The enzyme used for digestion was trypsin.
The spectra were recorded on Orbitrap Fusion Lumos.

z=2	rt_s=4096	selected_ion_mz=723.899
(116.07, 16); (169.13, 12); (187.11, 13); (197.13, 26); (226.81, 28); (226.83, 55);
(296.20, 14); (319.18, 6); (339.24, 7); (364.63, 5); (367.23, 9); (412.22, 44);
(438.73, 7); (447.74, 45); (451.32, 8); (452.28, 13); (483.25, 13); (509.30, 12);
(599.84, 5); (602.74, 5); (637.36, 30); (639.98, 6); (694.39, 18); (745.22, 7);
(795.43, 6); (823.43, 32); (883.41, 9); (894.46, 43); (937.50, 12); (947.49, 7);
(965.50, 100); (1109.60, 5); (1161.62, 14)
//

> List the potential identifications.
[+304.2071]-FGQGEAAPVVAP
Conf.: very high

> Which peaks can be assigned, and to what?
116.07 y1 | 187.11 y2 | 452.28 b1 | 509.30 b2 | 637.36 b3 | 694.39 b4 | 823.43 b5 | 894.46 b6 | 965.50 b7 | 1161.62 b9 | 367.23 y4-H2O | 947.49 b7-H2O | 795.43 a5 | 937.50 a7 | 169.13 int(PV-CO) | 197.13 int(PV) | 296.20 int(PVV)

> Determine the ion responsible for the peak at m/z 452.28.
m/z 452.28 is due to b1, that is, the first residue (F), charge 1+.

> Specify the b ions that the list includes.
b1, b2, b3, b4, b5, b6, b7 and b9.